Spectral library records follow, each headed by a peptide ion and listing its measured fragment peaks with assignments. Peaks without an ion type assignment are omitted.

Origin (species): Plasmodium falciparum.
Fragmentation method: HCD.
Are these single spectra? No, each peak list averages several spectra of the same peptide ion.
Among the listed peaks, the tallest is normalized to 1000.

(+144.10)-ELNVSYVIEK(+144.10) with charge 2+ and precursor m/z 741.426
[102.055,74] (imm. E)
[136.076,459] (imm. Y)
[145.109,407] (intact tag)
[246.158,299] (a1+)
[274.153,528] (b1+)
[291.216,1000] (y1+)
[350.173,69] (internal VSY)
[387.238,164] (b2+)
[402.249,139] (y2-H2O+)
[420.260,399] (y2+)
[473.287,73] (a3+)
[501.282,556] (b3+)
[533.345,360] (y3+)
[572.356,108] (a4+)
[600.351,251] (b4+)
[632.415,163] (y4+)
[669.373,133] (b5-H2O+)
[687.385,115] (b5+)
[732.921,86] (parent-NH3++)
[795.479,115] (y5+)
[832.438,95] (b6-H2O+)
[882.511,266] (y6+)
[981.579,72] (y7+)
Chance of being right: 99%